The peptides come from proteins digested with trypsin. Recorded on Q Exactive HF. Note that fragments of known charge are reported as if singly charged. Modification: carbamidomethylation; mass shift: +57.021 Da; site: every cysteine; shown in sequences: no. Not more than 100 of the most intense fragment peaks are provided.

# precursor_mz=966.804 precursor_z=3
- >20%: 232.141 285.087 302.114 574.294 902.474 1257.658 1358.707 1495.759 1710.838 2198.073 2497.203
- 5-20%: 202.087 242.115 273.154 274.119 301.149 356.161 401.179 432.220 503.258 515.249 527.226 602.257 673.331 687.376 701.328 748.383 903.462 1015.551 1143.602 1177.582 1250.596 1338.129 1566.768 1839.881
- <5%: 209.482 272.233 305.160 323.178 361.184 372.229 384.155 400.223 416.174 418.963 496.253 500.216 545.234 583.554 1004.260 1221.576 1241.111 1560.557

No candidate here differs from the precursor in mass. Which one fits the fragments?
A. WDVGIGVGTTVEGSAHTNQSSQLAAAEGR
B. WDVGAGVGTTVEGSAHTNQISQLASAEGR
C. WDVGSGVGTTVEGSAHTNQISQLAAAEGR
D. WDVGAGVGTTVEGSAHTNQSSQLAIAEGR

Choice C, WDVGSGVGTTVEGSAHTNQISQLAAAEGR.

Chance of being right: 0.99
Interpreted peaks:
232.141: y2
274.119: a2
301.149: internal-VGSG
302.114: b2
361.184: y3
401.179: b3
432.220: y4
503.258: y5
527.226: b5-H2O
545.234: b5
574.294: y6
602.257: b6
673.331: a7
687.376: y7
701.328: b7
748.383: y14++
902.474: y9
1015.551: y10
1143.602: y11
1177.582: y24++
1241.111: y26-NH3++
1257.658: y12
1358.707: y13
1495.759: y14
1566.768: y15
1710.838: y17
1839.881: y18
2198.073: y22